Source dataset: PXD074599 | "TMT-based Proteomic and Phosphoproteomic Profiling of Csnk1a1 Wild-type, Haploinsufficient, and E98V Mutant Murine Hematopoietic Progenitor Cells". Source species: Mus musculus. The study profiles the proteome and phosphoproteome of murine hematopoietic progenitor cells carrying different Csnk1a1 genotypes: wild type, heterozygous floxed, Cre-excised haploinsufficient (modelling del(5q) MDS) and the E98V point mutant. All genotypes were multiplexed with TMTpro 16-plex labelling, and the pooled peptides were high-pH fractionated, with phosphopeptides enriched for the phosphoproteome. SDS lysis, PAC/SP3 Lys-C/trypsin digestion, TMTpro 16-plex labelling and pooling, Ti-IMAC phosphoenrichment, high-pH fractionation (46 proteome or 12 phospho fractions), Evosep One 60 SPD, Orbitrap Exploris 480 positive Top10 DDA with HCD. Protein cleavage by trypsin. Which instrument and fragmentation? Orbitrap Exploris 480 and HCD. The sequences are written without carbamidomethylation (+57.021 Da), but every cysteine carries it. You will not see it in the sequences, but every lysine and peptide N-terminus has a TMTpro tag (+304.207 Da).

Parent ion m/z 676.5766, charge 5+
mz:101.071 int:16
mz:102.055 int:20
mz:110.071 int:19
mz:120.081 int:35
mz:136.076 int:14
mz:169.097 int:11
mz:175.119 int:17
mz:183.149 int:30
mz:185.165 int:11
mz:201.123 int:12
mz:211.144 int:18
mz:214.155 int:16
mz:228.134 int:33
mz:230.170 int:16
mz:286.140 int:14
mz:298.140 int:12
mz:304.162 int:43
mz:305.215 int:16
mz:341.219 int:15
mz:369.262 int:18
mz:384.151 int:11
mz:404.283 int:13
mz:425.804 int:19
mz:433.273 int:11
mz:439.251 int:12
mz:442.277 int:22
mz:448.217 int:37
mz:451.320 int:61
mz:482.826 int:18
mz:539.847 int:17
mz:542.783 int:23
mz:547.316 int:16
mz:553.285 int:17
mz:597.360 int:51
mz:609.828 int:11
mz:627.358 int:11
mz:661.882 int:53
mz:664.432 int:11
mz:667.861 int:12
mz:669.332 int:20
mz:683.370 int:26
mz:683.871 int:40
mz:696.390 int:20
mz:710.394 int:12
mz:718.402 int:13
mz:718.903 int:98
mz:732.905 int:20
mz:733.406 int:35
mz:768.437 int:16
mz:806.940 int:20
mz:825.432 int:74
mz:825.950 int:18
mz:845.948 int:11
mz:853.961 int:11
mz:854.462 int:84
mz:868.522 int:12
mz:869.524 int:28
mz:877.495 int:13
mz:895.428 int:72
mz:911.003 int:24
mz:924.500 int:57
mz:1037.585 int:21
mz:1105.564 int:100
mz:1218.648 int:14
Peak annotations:
101.071,imm. Q
102.055,imm. E
110.071,imm. H
175.119,y1
183.149,int(LP-28)
211.144,int(LP)
228.134,int(LN)
286.140,int(DGL)
304.162,y2
305.215,tag ion
341.219,int(LVQ)
369.262,b1^2
425.804,b2^2
448.217,y7^2
482.826,b3^2
539.847,b4^2
553.285,y9^2
597.360,b5^2
609.828,y10^2
661.882,b6^2
669.332,y5
710.394,b7-17^2
718.903,b7^2
768.437,b8^2
825.950,b9^2
845.948,b10-17^2
854.462,b10^2
895.428,y7
911.003,b11^2
1105.564,y9
1218.648,y10
Matches: {"KLNNDENVDGLLVQLPLPEHIDER": "near certain"}
Formula: C136[13C]14H246N36[15N]4O47 | Calculated monoisotopic mass: 3377.8440 Da | Precursor error: +0.8 ppm | Share of listed intensity explained: 57% | Cleavages seen: 17 of 23 | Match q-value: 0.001 | Protein: Bifunctional methylenetetrahydrofolate dehydrogenase/cyclohydrolase, mitochondrial (Mthfd2, P18155) | Protein positions: 119-142 | Taxon: Mus musculus | Observed mass: 3377.847 Da | Residues the ladder does not order: L12-Q14, P16-L17, P18-E19, H20-D22